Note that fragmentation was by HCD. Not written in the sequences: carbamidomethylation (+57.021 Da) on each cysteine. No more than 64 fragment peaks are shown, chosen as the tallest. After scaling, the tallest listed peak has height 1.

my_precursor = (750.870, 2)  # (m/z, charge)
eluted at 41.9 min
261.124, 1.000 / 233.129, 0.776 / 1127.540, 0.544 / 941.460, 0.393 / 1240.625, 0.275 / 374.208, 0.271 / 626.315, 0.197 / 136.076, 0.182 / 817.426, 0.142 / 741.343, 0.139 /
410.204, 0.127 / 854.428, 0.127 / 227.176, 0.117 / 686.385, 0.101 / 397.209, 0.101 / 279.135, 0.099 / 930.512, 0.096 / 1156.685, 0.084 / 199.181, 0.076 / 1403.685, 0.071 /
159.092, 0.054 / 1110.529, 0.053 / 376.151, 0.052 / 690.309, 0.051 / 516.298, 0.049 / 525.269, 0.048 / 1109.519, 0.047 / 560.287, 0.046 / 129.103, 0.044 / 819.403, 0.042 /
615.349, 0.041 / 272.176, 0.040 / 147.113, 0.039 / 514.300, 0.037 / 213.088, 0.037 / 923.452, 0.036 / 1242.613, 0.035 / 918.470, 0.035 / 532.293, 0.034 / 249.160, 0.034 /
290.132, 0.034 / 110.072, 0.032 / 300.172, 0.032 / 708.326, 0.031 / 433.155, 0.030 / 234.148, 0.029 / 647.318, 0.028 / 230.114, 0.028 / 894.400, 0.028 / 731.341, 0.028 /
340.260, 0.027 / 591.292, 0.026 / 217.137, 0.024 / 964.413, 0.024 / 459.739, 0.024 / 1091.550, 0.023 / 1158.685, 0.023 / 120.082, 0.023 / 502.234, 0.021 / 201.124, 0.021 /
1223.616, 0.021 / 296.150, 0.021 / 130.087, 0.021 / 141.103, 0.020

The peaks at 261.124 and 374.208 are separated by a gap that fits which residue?
gap=113.084; residue=leucine or isoleucine (L/I); residue mass=113.084

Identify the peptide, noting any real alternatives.
1. PYIWSLDTQYSK (prob. 99%)

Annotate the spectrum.
129.10 -> y1-H2O; 130.09 -> y1-NH3; 136.08 -> Imm-Y; 147.11 -> y1; 159.09 -> Imm-W; 201.12 -> internal-SL; 230.11 -> internal-TQ; 233.13 -> a2; 234.15 -> y2; 261.12 -> b2; 272.18 -> internal-IW-CO; 300.17 -> internal-IW; 374.21 -> b3; 397.21 -> y3; 502.23 -> internal-WSLD; 525.27 -> y4; 532.29 -> a4; 560.29 -> b4; 626.32 -> y5; 647.32 -> b5; 741.34 -> y6; 854.43 -> y7; 923.45 -> y8-H2O; 941.46 -> y8; 1127.54 -> y9; 1240.63 -> y10; 1403.69 -> y11

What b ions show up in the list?
b2, b3, b4 and b5.

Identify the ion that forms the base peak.
m/z 261.124 represents b2, namely the first 2 residues (PY), charge 1+.

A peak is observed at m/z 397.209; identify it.
m/z 397.209 is identified as y3, representing the last 3 residues (YSK), charge 1+.